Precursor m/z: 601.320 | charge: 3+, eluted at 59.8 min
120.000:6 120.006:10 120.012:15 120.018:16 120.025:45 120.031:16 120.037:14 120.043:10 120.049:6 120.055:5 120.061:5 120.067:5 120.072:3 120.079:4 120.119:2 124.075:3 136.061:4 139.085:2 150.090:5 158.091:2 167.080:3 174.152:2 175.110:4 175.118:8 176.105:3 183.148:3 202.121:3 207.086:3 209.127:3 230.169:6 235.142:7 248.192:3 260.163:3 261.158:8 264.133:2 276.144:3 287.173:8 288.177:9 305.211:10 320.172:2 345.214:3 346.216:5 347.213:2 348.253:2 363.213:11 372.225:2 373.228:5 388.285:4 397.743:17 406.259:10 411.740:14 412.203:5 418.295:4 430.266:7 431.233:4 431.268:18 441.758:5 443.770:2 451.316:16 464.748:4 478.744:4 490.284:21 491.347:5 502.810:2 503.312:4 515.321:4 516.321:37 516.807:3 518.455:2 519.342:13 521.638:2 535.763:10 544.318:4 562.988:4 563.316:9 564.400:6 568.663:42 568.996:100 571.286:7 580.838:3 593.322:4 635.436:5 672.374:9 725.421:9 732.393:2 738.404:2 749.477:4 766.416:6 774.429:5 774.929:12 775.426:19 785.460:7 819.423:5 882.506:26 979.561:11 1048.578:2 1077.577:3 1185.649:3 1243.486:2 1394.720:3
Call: [+304.2071]-TLHS[+79.9663]PPLQLQQR, firm
Elemental formula: C70[13C]7H130N21[15N]2O24P
Theoretical neutral mass: 1800.9572 Da
Backbone bonds with an ion: 9 of 11
Source protein: Inositol hexakisphosphate and diphosphoinositol-pentakisphosphate kinase 1 (PPIP5K1, Q6PFW1)
Protein positions: 1149-1160
Measured neutral mass: 1800.938 Da
Order not fixed by the main ion series: H3-S4
Interpreted peaks: y1-NH3 (158.091); y1 (175.118); tag ion (305.211); b4-H3PO4²⁺ (363.213); b1 (406.259); b5-H3PO4²⁺ (411.740); b4²⁺ (412.203); y3 (431.233); y7²⁺ (441.758); y8²⁺ (490.284); a2 (491.347); b7-H3PO4²⁺ (516.807); b2 (519.342); y4 (544.318); parent-H3PO4³⁺ (568.663); b8-H3PO4²⁺ (580.838); y10-H3PO4²⁺ (593.322); y5 (672.374); b4-H3PO4 (725.421); y6 (785.460); y7 (882.506); y8 (979.561); y9-H3PO4 (1048.578); y10-H3PO4 (1185.649)

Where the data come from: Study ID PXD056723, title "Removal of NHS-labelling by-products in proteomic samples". The study covers Homo sapiens and Bos taurus. Experimental condition: strain: Expi293; material: cell line tryptic peptides; treatment: pooled quench conditions; extract: phosphopeptide enriched (Zr IMAC); pooled channels: Tris, hydroxylamine, methylamine quench. Digest: trypsin. Which instrument and fragmentation? Orbitrap Ascend and HCD.